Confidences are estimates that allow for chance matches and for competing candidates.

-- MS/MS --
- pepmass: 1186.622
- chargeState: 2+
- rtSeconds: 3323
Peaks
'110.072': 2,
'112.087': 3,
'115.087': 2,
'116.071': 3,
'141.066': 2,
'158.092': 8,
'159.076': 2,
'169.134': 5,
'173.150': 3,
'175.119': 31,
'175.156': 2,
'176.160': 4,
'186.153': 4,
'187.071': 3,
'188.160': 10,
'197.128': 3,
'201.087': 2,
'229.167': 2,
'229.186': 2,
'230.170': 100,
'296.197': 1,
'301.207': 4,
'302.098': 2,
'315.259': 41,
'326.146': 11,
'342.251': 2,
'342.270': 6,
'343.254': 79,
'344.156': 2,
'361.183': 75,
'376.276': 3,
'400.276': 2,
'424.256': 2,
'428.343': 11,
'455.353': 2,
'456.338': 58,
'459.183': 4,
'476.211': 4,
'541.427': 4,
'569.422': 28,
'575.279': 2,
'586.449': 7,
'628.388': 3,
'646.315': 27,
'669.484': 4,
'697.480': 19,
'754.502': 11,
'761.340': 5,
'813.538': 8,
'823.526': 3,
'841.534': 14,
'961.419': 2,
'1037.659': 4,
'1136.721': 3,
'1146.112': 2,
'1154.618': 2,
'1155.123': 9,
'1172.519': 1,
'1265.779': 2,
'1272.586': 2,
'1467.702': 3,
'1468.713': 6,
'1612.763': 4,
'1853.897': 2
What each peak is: y1 +R 175.119 | y3 +GE 361.183 | y4 +D 476.211 | y5 +V 575.279 | y6 +A 646.315 | y7 +D 761.340 | y9 +AE 961.419 | b1 +[TMT6plex]-I 343.254 | b2 +I 456.338 | b3 +L 569.422 | b4 +Q 697.480 | b5 +G 754.502 | b6 +S 841.534 | b8 +PV 1037.659 | b9 +V 1136.721 | y1-NH3 158.092 | y3-NH3 344.156 | y4-NH3 459.183 | y11-CH4SO 1172.519 | y14-CH4SO 1467.702 | b6-H2O 823.526 | a1 315.259 | a2 428.343 | a3 541.427 | a4 669.484 | a6 813.538 | p-CH4SO^2+ 1154.618 | int. DA-CO 159.076 | int. PV-CO 169.134 | int. DA 187.071 | int. PV 197.128 | int. AE 201.087 | int. PVV 296.197 | int. DGE 302.098 | int. PVVQ 424.256 | Imm-R-NH3 112.087 | cleaved tag 230.170 | y14-CH4SO iso1 1468.713
Candidates, best first:
  [TMT6plex]-IILQGSPVVQM[Oxidation]AEDAVDGER (confidence 0.99)
Mods: a TMT 6/10/11-plex tag on the N-terminus and oxidation on M11
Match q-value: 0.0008
Protein: Complement C3 (C3, P01027)
Residues: 980-999
Taxon: Mus musculus
Observed mass: 2371.229 Da
Residues whose order the peaks leave open: P7-V8, Q10-M11, A12-E13, G18-E19

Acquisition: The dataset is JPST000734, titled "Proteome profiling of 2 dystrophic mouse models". The sample was obtained from Mus musculus. Experimental condition: strain: C57BL/6 background; material: tibialis anterior muscle; health: mixed: healthy and Duchenne muscular dystrophy models; time: 80 weeks of age; multiplexed genotypes: wild type, mdx, mdx52 (3 mice each); fraction: IEF fraction 15. Proteolysis: trypsin. The instrument in this experiment was Q Exactive; ions were fragmented by HCD.